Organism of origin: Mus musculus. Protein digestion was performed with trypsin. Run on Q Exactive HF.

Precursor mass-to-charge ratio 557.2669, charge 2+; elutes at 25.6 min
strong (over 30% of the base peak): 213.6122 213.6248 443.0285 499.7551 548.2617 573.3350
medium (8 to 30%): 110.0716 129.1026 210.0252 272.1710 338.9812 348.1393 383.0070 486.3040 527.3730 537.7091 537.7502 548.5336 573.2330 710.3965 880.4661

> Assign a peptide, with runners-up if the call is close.
DGSSGHSTLPR (high)

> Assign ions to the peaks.
548.2617 precursor-H2O++, 499.7551 y10++, 573.3350 y5+, 110.0716 Imm-H, 710.3965 y6+, 486.3040 y4+, 272.1710 y2+